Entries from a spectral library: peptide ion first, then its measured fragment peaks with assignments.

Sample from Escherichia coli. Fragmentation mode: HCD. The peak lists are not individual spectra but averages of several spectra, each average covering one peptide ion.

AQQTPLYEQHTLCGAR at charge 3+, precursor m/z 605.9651
129.102 → 92
136.076 → 53 (imm Y)
166.050 → 23
175.119 → 47 (y1)
183.077 → 57 (b2-NH3)
183.149 → 61 (int. PL-CO)
185.092 → 24
187.108 → 38
200.103 → 78 (b2)
211.144 → 49 (int. PL)
212.103 → 24 (int. QT-H2O)
213.087 → 19
229.155 → 75
230.114 → 21 (int. QT)
244.129 → 85
249.160 → 34
296.197 → 24
328.162 → 22 (b3)
406.187 → 22 (y4)
468.760 → 41
490.234 → 18
503.250 → 20 (int. PLYE)
519.272 → 29 (y5)
550.293 → 19
564.352 → 23
589.274 → 53 (y10++)
620.318 → 58 (y6)
645.817 → 25 (y11++)
679.377 → 27
694.343 → 100 (y12++)
744.867 → 37 (y13++)
757.377 → 63 (y7)
800.387 → 19 (y14-NH3++)
808.421 → 70
809.413 → 18
885.435 → 49 (y8)
936.515 → 55
1014.479 → 54 (y9)
1177.545 → 56 (y10)
1387.685 → 31 (y12)
Assignment confidence: very high